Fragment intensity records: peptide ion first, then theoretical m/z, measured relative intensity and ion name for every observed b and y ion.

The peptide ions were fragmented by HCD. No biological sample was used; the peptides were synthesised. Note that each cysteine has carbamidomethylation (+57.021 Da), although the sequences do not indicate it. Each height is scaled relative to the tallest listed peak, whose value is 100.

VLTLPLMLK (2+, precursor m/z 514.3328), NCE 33
147.113	9	y(1)
213.160	33	b(2)
260.197	7	y(2)
301.191	4	y(5)++
314.207	10	b(3)
391.237	15	y(3)
601.374	100	y(5)
714.458	19	y(6)
815.506	95	y(7)
928.590	18	y(8)

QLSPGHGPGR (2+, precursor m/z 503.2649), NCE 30
175.119	16	y(1)
242.150	23	b(2)
262.140	18	y(5)++
290.651	4	y(6)++
329.182	33	b(3)
329.193	33	y(3)
339.172	59	b(7)++
339.178	59	y(7)++
382.694	49	y(8)++
386.215	50	y(4)
523.274	6	y(5)
580.295	13	y(6)
677.337	99	b(7)
677.348	99	y(7)
764.380	100	y(8)
877.464	5	y(9)

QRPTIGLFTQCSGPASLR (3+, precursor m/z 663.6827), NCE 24
175.119	37	y(1)
285.167	9	b(2)
288.203	28	y(2)
375.235	13	y(3)
383.732	12	b(7)++
424.208	20	y(8)++
457.266	26	b(8)++
488.237	16	y(9)++
507.790	21	b(9)++
538.761	20	y(10)++
543.325	28	y(5)
571.819	25	b(10)++
596.352	16	b(5)
600.346	49	y(6)
612.296	9	y(11)++
651.835	20	b(11)++
653.373	16	b(6)
687.378	96	y(7)
695.351	13	b(12)++
723.862	48	b(13)++
766.457	73	b(7)
847.409	100	y(8)
913.525	53	b(8)
975.468	32	y(9)
1014.573	24	b(9)
1076.515	17	y(10)

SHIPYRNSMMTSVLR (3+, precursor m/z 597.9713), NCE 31
175.119	4	y(1)
225.098	40	b(2)
288.203	1	y(2)
338.182	18	b(3)
387.271	1	y(3)
474.303	1	y(4)
478.241	1	b(8)++
543.761	1	b(9)++
575.351	2	y(5)
597.808	12	y(10)++
598.298	38	b(5)
659.805	1	b(11)++
679.339	1	y(11)++
703.321	1	b(12)++
706.392	2	y(6)
727.866	100	y(12)++
784.408	35	y(13)++
837.432	1	y(7)
852.937	1	y(14)++
924.464	1	y(8)
1038.507	1	y(9)
1086.515	1	b(9)

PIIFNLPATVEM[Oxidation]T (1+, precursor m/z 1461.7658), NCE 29
211.144	8	b(2)
267.101	2	y(2)
324.228	13	b(3)
396.144	5	y(3)
471.297	6	b(4)
495.212	2	y(4)
585.340	27	b(5)
596.260	4	y(5)
667.297	1	y(6)
698.424	53	b(6)
764.349	100	y(7)
795.476	5	b(7)
866.513	9	b(8)
877.434	12	y(8)
967.561	7	b(9)
991.477	3	y(9)
1066.630	7	b(10)
1138.545	3	y(10)
1195.672	6	b(11)
1251.629	1	y(11)
1342.708	3	b(12)

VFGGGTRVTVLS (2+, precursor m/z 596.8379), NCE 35
106.050	1	y(1)
247.144	13	b(2)
304.166	2	b(3)
338.182	1	b(7)++
361.187	1	b(4)
387.716	1	b(8)++
438.240	1	b(9)++
473.769	1	y(10)++
674.420	1	y(6)
675.357	3	b(7)
774.426	1	b(8)
775.467	2	y(7)
832.489	4	y(8)
875.473	19	b(9)
889.510	8	y(9)
946.532	100	y(10)
974.542	14	b(10)
1087.626	1	b(11)
1093.600	12	y(11)

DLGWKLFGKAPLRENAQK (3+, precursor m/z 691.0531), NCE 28
147.113	56	y(1)
229.118	34	b(2)
275.171	7	y(2)
286.140	23	b(3)
346.208	4	y(3)
460.251	7	y(4)
472.219	19	b(4)
478.270	31	y(8)++
513.788	24	y(9)++
558.814	24	b(10)++
600.314	5	b(5)
606.346	31	y(11)++
607.340	4	b(11)++
663.882	4	b(12)++
679.881	76	y(12)++
713.398	21	b(6)
736.423	100	y(13)++
745.395	8	y(6)
800.470	96	y(14)++
806.454	7	b(14)++
860.466	9	b(7)
863.475	5	b(15)++
893.510	24	y(15)++
898.994	23	b(16)++
917.488	5	b(8)
922.021	59	y(16)++
955.532	43	y(8)
963.023	39	b(17)++
1026.569	14	y(9)
1116.620	6	b(10)